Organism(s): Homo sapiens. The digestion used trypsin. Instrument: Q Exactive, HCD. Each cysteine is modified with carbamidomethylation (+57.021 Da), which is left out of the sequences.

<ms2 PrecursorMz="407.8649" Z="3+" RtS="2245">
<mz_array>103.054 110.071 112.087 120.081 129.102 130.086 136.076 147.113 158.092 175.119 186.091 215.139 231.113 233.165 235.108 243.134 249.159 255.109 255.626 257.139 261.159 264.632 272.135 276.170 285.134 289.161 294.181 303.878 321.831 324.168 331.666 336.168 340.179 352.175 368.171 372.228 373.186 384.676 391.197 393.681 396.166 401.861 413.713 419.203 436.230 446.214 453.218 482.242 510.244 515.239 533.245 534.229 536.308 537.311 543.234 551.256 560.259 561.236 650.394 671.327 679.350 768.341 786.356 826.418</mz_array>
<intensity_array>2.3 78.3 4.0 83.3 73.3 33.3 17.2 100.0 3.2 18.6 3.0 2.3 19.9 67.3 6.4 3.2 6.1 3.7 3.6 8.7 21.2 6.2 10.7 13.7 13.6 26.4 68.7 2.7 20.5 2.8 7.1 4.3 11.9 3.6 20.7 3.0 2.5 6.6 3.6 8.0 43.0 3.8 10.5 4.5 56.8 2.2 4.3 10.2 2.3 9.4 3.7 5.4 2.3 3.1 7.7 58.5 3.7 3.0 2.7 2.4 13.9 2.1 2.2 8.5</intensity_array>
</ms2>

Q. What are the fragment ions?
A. H immonium = 110.071 | R-NH3 immonium = 112.087 | F immonium = 120.081 | y1-NH3 = 158.092 | y1 = 175.119 | a2 = 231.113 | internal-FH-CO = 257.139 | y2-NH3 = 272.135 | internal-FK = 276.170 | internal-FH = 285.134 | y2 = 289.161 | y7+++ = 321.831 | y5-NH3++ = 331.666 | b5++ = 336.168 | y5++ = 340.179 | a3 = 368.171 | b6-H2O++ = 384.676 | internal-FKD = 391.197 | b6++ = 393.681 | b3 = 396.166 | prec-H2O+++ = 401.861 | y6++ = 413.713 | y3-NH3 = 419.203 | y3 = 436.230 | y7++ = 482.242 | a4 = 515.239 | y4-H2O = 533.245 | y4-NH3 = 534.229 | b4 = 543.234 | y4 = 551.256 | b5 = 671.327 | y5 = 679.350 | b6-H2O = 768.341 | b6 = 786.356 | y6 = 826.418

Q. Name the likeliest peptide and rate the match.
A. (pyro)-QFHFKDFNR (confident, 99%)